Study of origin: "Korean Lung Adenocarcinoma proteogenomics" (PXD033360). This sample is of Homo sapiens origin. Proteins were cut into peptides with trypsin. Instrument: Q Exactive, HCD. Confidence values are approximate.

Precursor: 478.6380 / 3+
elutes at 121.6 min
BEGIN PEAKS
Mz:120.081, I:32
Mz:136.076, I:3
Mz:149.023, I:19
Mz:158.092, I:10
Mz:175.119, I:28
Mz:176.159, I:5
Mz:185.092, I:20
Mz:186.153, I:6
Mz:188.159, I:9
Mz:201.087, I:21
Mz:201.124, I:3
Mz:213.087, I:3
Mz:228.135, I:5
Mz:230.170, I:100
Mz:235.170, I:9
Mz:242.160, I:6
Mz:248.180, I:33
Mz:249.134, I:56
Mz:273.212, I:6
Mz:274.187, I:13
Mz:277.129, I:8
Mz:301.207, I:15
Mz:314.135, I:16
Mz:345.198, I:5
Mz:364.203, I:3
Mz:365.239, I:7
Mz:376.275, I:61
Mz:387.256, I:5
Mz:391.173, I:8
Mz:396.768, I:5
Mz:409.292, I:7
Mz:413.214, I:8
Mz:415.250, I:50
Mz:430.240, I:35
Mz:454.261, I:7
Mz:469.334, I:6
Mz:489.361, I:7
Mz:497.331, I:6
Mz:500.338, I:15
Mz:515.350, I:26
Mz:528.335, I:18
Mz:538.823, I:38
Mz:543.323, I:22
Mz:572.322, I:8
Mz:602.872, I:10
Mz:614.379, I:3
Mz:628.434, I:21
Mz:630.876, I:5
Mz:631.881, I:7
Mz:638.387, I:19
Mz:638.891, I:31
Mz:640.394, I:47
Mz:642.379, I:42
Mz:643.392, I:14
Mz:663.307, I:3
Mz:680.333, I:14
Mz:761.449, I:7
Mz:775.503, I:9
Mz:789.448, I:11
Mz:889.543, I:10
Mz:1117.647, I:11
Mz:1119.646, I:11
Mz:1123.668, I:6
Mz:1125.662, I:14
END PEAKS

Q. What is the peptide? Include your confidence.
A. [+229.1629]-ANINFLRK[+229.1629] (prob. 0.99)

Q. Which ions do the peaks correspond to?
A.
120.081	immonium F
230.170	whole tag
273.212	a1
301.207	b1
376.275	y1
387.256	a2
396.768	y4^2+
415.250	b2
500.338	a3
515.350	y2-NH3
528.335	b3
614.379	a4
628.434	y3-NH3
642.379	b4
761.449	a5
775.503	y4-NH3
789.448	b5
889.543	y5-NH3

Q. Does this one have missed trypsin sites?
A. Number missed: 1, directly after R7.

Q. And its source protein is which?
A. DNA-directed RNA polymerase III subunit RPC1 (POLR3A, O14802), residues 399 to 406.

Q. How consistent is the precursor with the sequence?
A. Computed m/z 478.6379, giving +0.1 ppm error.